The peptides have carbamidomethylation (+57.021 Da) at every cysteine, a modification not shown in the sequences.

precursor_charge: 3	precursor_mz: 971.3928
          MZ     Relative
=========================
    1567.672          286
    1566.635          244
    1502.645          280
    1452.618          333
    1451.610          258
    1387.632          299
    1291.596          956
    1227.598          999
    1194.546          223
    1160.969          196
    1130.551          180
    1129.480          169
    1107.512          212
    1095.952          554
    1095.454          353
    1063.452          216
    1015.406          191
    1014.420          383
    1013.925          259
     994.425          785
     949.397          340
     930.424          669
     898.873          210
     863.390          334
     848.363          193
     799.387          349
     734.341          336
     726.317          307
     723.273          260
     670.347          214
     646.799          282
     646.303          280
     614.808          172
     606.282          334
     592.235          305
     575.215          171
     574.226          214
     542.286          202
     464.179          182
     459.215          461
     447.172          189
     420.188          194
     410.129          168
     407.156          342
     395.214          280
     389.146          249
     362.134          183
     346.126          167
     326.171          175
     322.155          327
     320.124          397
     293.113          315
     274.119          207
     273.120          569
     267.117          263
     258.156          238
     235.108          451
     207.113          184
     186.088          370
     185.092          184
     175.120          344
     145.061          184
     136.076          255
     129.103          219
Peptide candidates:
#1 GDFSGQMYETTEDCPSIMEQFHM(ox)R, 0.99
Molecular formula: C121H178N32O44S4; Monoisotopic mass: 2911.1558 Da; Error: +0.3 ppm; Bond coverage: 21 of 23; Protein: Gamma-crystallin S (CRYGS, P22914); Residues: 102-125; Stretches of unproven order: G1-F3
Ion assignments:
Imm-Y: 136.076
a2: 145.061
y1: 175.120
PS internal: 185.092
GQ internal: 186.088
FS-CO internal: 207.113
FS internal: 235.108
y2-CH4SO: 258.156
SGQ internal: 273.120
YE internal: 293.113
b3: 320.124
y2: 322.155
TED internal: 346.126
b4-H2O: 389.146
y3-CH4SO: 395.214
b4: 407.156
FSGQ internal: 420.188
TTED internal: 447.172
y3: 459.215
b5: 464.179
y4-CH4SO: 542.286
b6-H2O: 574.226
b6-NH3: 575.215
b6: 592.235
y4: 606.282
y10^2: 646.303
y10^2 iso1: 646.799
y5-CH4SO: 670.347
b7: 723.273
y11^2: 726.317
y5: 734.341
y6-CH4SO: 799.387
y13^2: 848.363
y6: 863.390
y14^2: 898.873
y7-CH4SO: 930.424
y15^2: 949.397
y7: 994.425
y16^2: 1013.925
y16^2 iso1: 1014.420
y17-CH4SO^2: 1063.452
y17^2: 1095.454
y17^2 iso1: 1095.952
y8: 1107.512
y18^2: 1160.969
y9: 1194.546
y10-CH4SO: 1227.598
y10: 1291.596
y11-CH4SO: 1387.632
y11: 1451.610
y11 iso1: 1452.618
y12-CH4SO: 1502.645
y12: 1566.635

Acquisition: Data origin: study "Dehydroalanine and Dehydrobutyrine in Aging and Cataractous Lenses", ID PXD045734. Species of origin: Homo sapiens. Recorded for this sample: material: lens fiber cells; extract: urea-insoluble fraction. Proteolytic enzyme: trypsin. Measured on Q Exactive (HCD).